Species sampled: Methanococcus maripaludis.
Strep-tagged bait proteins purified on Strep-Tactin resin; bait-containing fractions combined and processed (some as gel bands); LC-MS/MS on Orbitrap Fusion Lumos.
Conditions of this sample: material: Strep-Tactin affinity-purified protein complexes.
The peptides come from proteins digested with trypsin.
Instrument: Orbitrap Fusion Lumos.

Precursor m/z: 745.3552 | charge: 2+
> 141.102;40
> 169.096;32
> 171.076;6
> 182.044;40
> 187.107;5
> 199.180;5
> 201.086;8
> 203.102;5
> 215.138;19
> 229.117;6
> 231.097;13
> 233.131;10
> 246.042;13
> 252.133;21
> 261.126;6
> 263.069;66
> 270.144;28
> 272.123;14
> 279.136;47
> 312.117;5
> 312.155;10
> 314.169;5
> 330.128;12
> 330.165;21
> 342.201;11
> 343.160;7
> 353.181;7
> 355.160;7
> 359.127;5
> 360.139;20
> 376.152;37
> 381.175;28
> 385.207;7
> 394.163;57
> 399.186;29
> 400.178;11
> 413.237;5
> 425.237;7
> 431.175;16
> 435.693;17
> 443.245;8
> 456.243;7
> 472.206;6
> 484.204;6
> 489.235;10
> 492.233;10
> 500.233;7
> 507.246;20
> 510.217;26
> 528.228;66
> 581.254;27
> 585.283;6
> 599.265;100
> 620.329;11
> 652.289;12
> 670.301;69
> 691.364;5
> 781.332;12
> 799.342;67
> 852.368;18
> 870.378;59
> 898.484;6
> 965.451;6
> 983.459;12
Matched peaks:
* 141.102 = a2
* 169.096 = b2
* 201.086 = int EA
* 203.102 = int TE-CO
* 215.138 = y2-CH4SO
* 229.117 = int ID
* 231.097 = int TE
* 252.133 = b3-H2O
* 261.126 = y2-H2O
* 263.069 = int DM(ox)
* 270.144 = b3
* 272.123 = int EAA
* 279.136 = y2
* 312.117 = int EEA-H2O
* 314.169 = int EAL
* 330.128 = int EEA
* 330.165 = y3-CH4SO
* 342.201 = int LID
* 343.160 = int AAEA
* 360.139 = int TEE
* 376.152 = y3-H2O
* 381.175 = b4-H2O
* 385.207 = int AEAL
* 394.163 = y3
* 399.186 = b4
* 413.237 = int ALID
* 431.175 = int ATEE
* 443.245 = y4-CH4SO
* 489.235 = y4-H2O
* 500.233 = a5
* 507.246 = y4
* 510.217 = b5-H2O
* 528.228 = b5
* 581.254 = b6-H2O
* 599.265 = b6
* 620.329 = y5
* 652.289 = b7-H2O
* 670.301 = b7
* 691.364 = y6
* 781.332 = b8-H2O
* 799.342 = b8
* 852.368 = b9-H2O
* 870.378 = b9
* 898.484 = y9-CH4SO
* 965.451 = b10-H2O
* 983.459 = b10
Rank 1: (+26)-AATEEAAEALIDM(ox)L 65%; alternatively other 35%